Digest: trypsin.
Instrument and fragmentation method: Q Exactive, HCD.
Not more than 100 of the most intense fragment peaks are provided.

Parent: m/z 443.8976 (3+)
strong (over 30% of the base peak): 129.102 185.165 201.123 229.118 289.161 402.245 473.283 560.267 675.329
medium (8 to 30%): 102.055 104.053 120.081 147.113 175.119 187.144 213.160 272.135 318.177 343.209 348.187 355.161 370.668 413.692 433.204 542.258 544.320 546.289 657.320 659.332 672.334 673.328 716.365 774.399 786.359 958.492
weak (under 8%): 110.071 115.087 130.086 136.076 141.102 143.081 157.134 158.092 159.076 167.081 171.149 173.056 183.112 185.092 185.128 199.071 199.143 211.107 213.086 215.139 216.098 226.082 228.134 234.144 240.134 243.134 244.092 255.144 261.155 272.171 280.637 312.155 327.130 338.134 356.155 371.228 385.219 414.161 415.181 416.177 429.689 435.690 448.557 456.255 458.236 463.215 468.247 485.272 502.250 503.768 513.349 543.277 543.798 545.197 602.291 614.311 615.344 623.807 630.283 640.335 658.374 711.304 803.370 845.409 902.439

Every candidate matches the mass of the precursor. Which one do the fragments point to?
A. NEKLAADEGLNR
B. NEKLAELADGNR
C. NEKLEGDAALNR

Selected: C, NEKLEGDAALNR. Tally of matched b and y ions: 8 for A, 7 for B and 13 for C.

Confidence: very high
Interpreted peaks:
y3: 402.25
y4: 473.28
y2: 289.16
y1: 175.12
y5: 544.32
b7: 786.36
E immonium: 102.06
y2-NH3: 272.14
y7: 716.37
b3-NH3: 355.16
y9: 958.49
y8: 845.41
a2: 216.10
b5: 614.31
b2: 244.09
y3-NH3: 385.22
b4-NH3: 468.25
y1-NH3: 158.09
y4-NH3: 456.26
int LEGD: 415.18
y10^2: 543.80
int EKL: 371.23
b2-H2O: 226.08
b4: 485.27
Probable second peptide in the scan: LVEIDNGK (2+), giving y1 147.11, b2 213.16, y3 318.18, y4 433.20, y5 546.29, y6 675.33, y7 774.40